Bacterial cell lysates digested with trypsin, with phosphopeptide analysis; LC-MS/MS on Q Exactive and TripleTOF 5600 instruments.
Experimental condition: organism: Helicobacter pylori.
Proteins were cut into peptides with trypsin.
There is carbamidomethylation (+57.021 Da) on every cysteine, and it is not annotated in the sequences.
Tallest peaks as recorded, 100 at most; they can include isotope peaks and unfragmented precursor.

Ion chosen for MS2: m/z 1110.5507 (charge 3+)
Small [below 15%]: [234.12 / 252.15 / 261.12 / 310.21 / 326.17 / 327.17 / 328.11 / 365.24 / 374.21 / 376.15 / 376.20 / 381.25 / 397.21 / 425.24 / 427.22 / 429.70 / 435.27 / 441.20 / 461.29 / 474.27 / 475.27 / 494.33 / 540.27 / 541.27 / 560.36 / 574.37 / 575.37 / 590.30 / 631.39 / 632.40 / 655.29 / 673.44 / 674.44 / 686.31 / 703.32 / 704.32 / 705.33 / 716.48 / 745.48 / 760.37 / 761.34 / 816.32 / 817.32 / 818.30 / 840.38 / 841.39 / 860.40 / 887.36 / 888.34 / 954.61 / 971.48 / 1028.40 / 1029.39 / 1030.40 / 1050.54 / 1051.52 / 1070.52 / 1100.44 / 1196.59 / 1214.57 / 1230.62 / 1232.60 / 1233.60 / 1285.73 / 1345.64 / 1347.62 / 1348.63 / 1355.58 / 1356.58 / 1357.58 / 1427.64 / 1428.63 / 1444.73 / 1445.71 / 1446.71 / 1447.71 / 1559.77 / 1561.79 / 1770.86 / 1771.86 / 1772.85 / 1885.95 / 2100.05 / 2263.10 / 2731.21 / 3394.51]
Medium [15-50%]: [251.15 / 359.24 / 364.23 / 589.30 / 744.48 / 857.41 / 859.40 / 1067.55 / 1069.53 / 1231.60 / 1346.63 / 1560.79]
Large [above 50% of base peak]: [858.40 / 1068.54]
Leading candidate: LHIPIVAPLDTNCDPDLVDYPIPGN[+0.9840]DDAIR - 98%
Chemical formula: C147H229N37O49S
Calculated mass: 3328.6286 Da
Precursor mass error: +0.5 ppm
Explained intensity: 70%
Cleavages seen: 20 of 29
Protein: Small ribosomal subunit protein uS2 (rpsB, P56009)
Protein's organism: Helicobacter pylori
Observed mass: 3328.630 Da
Stretches of unproven order: L1-H2, P8-L9, D10-D14, P15-D16, A28-R30
Annotation: 858.40 is y8; 1068.54 is y10; 364.23 is b3; 859.40 is y8 13C; 744.48 is b7; 1346.63 is y12; 251.15 is b2; 589.30 is y5; 1231.60 is y11; 1560.79 is b14 13C; 359.24 is y3; 326.17 is int. PLD; 474.27 is y4; 704.32 is y6; 673.44 is b6; 745.48 is b7 13C; 1445.71 is y13; 540.27 is int. PDLVD; 1232.60 is y11 13C; 574.37 is b5; 1559.77 is b14; 1446.71 is y13 13C; 761.34 is y7; 381.25 is int. PIVA; 1561.79 is b14 13C2; 1771.86 is b16; 365.24 is b3 13C; 860.40 is y8 13C2; 328.11 is int. DPD; 310.21 is int. PIV; 674.44 is b6 13C; 590.30 is y5 13C; 971.48 is y9; 1770.86 is y16; 1447.71 is y13 13C2; 840.38 is y8-H2O; 261.12 is int. YP; 1772.85 is b16 13C; 954.61 is b9; 429.70 is y8(2+); 705.33 is y6 13C; 841.39 is y8-H2O 13C; 376.15 is int. DYP; 1233.60 is y11 13C2; 327.17 is int. PLD 13C; 397.21 is int. APLD; 427.22 is int. PLDT; 425.24 is int. PDLV; 686.31 is y6-H2O; 716.48 is a7; 475.27 is y4 13C; 461.29 is b4; 252.15 is b2 13C; 441.20 is int. DPDL; 1214.57 is y11-NH3; 575.37 is b5 13C; 1051.52 is y10-NH3